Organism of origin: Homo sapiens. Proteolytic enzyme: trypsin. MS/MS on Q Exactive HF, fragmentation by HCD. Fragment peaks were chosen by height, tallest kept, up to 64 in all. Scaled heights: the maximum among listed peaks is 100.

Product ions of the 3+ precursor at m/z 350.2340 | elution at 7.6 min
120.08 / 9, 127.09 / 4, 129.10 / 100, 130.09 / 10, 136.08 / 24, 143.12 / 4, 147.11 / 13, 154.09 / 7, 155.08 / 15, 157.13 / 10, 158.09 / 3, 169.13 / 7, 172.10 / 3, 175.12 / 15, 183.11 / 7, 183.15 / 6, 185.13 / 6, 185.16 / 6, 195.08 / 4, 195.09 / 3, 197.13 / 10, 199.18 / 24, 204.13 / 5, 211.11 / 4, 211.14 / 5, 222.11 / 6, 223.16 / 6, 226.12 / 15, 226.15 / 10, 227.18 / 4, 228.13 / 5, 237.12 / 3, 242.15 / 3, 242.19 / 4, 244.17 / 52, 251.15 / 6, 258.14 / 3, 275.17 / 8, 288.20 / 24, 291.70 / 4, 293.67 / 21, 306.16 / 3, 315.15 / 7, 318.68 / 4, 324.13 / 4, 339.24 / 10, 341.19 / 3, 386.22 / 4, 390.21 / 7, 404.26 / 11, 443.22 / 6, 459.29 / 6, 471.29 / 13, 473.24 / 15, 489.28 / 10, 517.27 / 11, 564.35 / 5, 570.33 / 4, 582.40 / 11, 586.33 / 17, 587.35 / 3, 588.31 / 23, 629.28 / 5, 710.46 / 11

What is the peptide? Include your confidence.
{"LKPGAPLKPK": "secure, 99%"}

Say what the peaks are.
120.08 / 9 n/a, 127.09 / 4 n/a, 129.10 / 100 y1-H2O, 130.09 / 10 y1-NH3, 136.08 / 24 n/a, 143.12 / 4 n/a, 147.11 / 13 y1, 154.09 / 7 n/a, 155.08 / 15 n/a, 157.13 / 10 n/a, 158.09 / 3 n/a, 169.13 / 7 n/a, 172.10 / 3 n/a, 175.12 / 15 n/a, 183.11 / 7 n/a, 183.15 / 6 n/a, 185.13 / 6 n/a, 185.16 / 6 n/a, 195.08 / 4 n/a, 195.09 / 3 n/a, 197.13 / 10 n/a, 199.18 / 24 n/a, 204.13 / 5 n/a, 211.11 / 4 n/a, 211.14 / 5 n/a, 222.11 / 6 n/a, 223.16 / 6 n/a, 226.12 / 15 n/a, 226.15 / 10 y2-H2O, 227.18 / 4 n/a, 228.13 / 5 n/a, 237.12 / 3 n/a, 242.15 / 3 n/a, 242.19 / 4 b2, 244.17 / 52 y2, 251.15 / 6 n/a, 258.14 / 3 n/a, 275.17 / 8 n/a, 288.20 / 24 n/a, 291.70 / 4 y5++, 293.67 / 21 n/a, 306.16 / 3 n/a, 315.15 / 7 n/a, 318.68 / 4 n/a, 324.13 / 4 n/a, 339.24 / 10 b3, 341.19 / 3 n/a, 386.22 / 4 n/a, 390.21 / 7 n/a, 404.26 / 11 y8++, 443.22 / 6 n/a, 459.29 / 6 n/a, 471.29 / 13 n/a, 473.24 / 15 n/a, 489.28 / 10 n/a, 517.27 / 11 n/a, 564.35 / 5 b6, 570.33 / 4 n/a, 582.40 / 11 y5, 586.33 / 17 n/a, 587.35 / 3 n/a, 588.31 / 23 n/a, 629.28 / 5 n/a, 710.46 / 11 y7